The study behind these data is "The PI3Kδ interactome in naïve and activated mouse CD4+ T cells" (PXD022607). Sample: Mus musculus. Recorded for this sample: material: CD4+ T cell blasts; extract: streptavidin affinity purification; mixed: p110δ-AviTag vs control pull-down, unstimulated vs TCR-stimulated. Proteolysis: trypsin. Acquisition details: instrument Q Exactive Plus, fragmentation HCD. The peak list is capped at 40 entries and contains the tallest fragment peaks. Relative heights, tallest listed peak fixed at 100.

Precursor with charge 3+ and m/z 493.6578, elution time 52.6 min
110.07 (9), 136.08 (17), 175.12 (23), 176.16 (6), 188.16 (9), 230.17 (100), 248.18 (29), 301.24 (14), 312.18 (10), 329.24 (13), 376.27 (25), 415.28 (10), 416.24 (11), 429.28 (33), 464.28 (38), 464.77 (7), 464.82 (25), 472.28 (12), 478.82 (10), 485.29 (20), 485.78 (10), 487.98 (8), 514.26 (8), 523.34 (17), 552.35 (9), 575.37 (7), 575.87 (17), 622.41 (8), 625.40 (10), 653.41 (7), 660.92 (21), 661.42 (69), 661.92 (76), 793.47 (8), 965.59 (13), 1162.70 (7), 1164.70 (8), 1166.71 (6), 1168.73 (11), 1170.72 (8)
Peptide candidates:
- (tmt)-VK(tmt)GNVFK(tmt)	near certain, 99%
Molecular formula: C61[13C]12H122N13[15N]3O15; Share of listed intensity explained: 35%; Cleavages seen: 5 of 6; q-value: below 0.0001; Protein match: Large ribosomal subunit protein eL19 (Rpl19, P84099); Taxon: Mus musculus; Stretches of unproven order: G3-N4
Annotated peaks:
| m/z | ion |
|---|---|
| 376.27 | y1 |
| 523.34 | y2 |
| 622.41 | y3 |
| 793.47 | y5 |
| 575.87 | y6++ |
| 329.24 | b1 |
| 429.28 | b4++ |
| 478.82 | b5++ |
| 552.35 | b6++ |
| 301.24 | a1 |
| 487.98 | precursor-NH3+++ |
| 230.17 | cleaved tag |